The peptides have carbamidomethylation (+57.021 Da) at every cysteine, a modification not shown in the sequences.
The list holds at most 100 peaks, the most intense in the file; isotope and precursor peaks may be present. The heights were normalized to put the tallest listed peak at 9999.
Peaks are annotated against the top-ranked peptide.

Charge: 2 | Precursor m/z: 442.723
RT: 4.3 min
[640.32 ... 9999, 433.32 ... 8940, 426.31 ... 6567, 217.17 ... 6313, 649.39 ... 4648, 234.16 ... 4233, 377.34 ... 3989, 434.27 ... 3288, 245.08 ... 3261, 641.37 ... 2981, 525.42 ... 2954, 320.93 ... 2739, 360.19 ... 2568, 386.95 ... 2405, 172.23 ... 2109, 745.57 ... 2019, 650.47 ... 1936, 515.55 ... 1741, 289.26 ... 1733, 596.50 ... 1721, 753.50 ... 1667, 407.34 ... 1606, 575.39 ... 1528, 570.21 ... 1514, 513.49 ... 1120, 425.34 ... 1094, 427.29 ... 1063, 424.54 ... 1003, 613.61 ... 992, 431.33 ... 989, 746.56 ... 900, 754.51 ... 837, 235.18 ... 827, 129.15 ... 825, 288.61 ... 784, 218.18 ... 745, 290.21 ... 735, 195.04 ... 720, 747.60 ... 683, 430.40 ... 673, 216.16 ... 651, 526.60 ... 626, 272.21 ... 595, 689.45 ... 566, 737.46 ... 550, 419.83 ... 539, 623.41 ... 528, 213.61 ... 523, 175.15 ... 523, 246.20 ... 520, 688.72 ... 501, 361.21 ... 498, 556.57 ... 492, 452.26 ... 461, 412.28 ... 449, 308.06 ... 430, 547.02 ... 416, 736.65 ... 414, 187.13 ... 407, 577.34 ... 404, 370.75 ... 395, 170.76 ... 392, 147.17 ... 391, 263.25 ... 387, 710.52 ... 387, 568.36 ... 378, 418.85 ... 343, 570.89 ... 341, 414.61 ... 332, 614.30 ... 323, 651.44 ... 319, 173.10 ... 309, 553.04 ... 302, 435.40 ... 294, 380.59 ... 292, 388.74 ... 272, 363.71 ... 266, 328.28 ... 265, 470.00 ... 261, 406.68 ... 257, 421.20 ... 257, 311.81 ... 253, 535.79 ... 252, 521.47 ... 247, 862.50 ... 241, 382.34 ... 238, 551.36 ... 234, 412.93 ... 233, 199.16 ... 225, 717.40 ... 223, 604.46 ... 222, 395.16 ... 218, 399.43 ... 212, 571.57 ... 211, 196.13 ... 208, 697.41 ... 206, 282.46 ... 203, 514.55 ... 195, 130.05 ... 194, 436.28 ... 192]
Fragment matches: 175.15 [y1], 217.17 [a2], 245.08 [b2], 272.21 [y2-NH3], 289.26 [y2], 320.93 [y5++], 360.19 [b3], 361.21 [b3 M+1], 377.34 [y6++], 426.31 [y3], 427.29 [y3 M+1], 431.33 [a4], 433.32 [parent-H2O++], 525.42 [y4], 526.60 [y4 M+1], 596.50 [b5], 623.41 [y5-NH3], 640.32 [y5], 641.37 [y5 M+1], 753.50 [y6], 754.51 [y6 M+1]
Sequence: MLDVHNR
Match confidence: near certain
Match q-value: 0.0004

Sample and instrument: The sample comes from Trypanosoma brucei brucei TREU927. Sample details: strain: TREU927; material: affinity-purified mitoribosomal small subunit assembly intermediate. The enzyme used for digestion was trypsin. The mass spectrometer used for acquisition was LTQ Orbitrap Elite. Expect fragment mass errors of up to 0.5 m/z.